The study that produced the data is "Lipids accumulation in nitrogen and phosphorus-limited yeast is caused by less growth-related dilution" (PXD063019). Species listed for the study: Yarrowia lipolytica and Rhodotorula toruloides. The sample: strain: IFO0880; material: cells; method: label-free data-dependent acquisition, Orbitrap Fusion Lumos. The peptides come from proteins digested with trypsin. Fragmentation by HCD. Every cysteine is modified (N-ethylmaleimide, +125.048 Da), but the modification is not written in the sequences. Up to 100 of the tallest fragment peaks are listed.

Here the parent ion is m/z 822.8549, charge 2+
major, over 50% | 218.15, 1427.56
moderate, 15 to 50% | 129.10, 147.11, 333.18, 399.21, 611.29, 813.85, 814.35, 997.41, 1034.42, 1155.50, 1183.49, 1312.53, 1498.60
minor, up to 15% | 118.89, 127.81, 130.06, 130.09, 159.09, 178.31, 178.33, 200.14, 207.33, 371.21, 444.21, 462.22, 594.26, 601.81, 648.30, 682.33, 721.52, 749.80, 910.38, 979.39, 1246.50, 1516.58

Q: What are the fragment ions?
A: {"1427.56": "b11", "218.15": "y2", "611.29": "b5", "1312.53": "b10", "814.35": "parent-NH3 2+", "1498.60": "b12", "147.11": "y1", "129.10": "y1-H2O", "1034.42": "y8", "997.41": "b8", "333.18": "y3", "813.85": "parent-H2O 2+", "1183.49": "b9", "1155.50": "a9", "399.21": "b3", "159.09": "immonium W", "130.09": "y1-NH3", "910.38": "b7", "682.33": "b6", "462.22": "y4", "979.39": "b8-H2O", "200.14": "y2-H2O", "648.30": "y5", "1246.50": "y10", "749.80": "b12 2+", "594.26": "b5-NH3", "444.21": "y4-H2O", "371.21": "a3"}

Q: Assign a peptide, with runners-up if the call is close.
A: RNQPDACSWEDAK, 99%

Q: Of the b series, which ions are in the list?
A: b3, b5, b6, b7, b8, b9, b10, b11 and b12.